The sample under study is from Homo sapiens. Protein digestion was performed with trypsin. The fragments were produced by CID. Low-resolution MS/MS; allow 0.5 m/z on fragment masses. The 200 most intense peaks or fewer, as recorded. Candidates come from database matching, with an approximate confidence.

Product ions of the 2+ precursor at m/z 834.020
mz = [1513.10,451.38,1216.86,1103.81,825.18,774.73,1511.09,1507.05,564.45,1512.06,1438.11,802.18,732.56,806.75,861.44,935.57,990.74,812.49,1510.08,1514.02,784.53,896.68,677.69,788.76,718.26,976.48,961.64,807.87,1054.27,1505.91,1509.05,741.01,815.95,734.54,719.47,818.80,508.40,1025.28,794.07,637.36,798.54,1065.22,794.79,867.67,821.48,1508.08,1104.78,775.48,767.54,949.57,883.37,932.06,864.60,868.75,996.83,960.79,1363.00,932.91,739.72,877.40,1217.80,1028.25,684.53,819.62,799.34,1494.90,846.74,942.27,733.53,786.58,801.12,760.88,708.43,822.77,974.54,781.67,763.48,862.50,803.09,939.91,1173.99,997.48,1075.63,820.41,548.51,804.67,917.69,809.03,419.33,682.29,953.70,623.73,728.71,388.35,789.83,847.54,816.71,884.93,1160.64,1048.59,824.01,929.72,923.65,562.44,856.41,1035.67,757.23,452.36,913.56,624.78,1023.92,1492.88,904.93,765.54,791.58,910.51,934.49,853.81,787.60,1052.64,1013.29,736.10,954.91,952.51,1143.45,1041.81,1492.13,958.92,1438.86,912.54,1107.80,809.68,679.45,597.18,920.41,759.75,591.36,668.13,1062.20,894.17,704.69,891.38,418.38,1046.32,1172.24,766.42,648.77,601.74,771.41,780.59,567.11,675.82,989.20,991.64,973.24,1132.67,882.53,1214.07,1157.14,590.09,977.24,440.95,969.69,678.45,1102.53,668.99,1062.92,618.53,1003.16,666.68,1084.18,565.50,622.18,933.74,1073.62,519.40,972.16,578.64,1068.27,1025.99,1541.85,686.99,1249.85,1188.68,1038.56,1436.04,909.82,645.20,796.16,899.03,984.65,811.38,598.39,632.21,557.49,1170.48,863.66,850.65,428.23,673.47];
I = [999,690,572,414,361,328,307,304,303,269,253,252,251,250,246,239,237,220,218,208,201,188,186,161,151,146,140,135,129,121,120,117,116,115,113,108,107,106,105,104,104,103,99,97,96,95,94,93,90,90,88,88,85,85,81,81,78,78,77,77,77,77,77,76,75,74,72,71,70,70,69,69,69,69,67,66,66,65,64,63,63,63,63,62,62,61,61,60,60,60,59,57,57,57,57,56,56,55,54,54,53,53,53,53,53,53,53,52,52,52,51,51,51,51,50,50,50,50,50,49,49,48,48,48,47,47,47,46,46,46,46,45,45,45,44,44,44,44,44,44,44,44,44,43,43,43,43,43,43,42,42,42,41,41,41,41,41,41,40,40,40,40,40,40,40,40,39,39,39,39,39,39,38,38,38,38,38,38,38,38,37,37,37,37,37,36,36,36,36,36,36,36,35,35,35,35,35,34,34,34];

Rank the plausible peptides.
#1 (ac)-GSLK(tmtpro)EELLK(tmtpro) - 0.99

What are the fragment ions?
451.38 y(1)
452.36 y(1) isotope
564.45 y(2)
565.50 y(2) isotope
677.69 y(3)
732.56 b(4)
733.53 b(4) isotope
741.01 y(7)(2+)
784.53 y(8)(2+)
806.75 y(4)
807.87 y(4) isotope
825.18 parent-H2O(2+)
861.44 b(5)
862.50 b(5) isotope
935.57 y(5)
990.74 b(6)
991.64 b(6) isotope
1103.81 b(7)
1104.78 b(7) isotope
1216.86 b(8)
1217.80 b(8) isotope